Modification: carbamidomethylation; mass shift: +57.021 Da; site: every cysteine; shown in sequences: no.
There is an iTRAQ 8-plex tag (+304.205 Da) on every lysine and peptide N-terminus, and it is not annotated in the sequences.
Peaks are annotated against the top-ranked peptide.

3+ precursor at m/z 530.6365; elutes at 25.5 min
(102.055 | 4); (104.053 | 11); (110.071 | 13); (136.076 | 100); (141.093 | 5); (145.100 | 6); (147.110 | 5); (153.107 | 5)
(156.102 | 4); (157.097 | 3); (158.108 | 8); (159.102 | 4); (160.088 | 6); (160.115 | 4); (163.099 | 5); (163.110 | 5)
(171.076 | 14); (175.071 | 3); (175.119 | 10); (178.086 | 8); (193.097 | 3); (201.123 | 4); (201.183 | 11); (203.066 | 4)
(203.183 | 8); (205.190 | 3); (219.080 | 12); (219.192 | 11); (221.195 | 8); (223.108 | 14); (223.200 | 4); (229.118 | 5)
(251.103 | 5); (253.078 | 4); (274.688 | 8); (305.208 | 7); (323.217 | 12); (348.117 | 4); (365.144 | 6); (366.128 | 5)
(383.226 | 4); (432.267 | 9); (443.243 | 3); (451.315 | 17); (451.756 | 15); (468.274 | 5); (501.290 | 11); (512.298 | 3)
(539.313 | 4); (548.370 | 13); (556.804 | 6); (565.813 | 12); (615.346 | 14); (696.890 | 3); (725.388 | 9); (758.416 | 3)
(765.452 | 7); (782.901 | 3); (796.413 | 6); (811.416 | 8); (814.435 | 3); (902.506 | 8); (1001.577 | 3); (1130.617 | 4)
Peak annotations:
y1 451.315
y2 548.370
y2++ 274.688
y5++ 432.267
b1 468.274
b2 539.313
b5 814.435
b5-H2O 796.413
imm. E 102.055
imm. Y 136.076
Assignment: YATSSVEPK
Conf.: secure, 99%
Mods: only the fixed ones
Formula: C57[13C]14H116N16[15N]2O22
Monoisotopic mass: 1588.8922 Da
Matched intensity: 32%
Backbone bonds with an ion: 6 of 8
Residues whose order the peaks leave open: T3-S4, V6-E7

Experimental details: Species: Penaeus vannamei. Conditions of this sample: material: hepatopancreas; treatment: white spot syndrome virus infection; time: 12 h post infection. The peptides come from proteins digested with trypsin. Instrument: Q Exactive HF.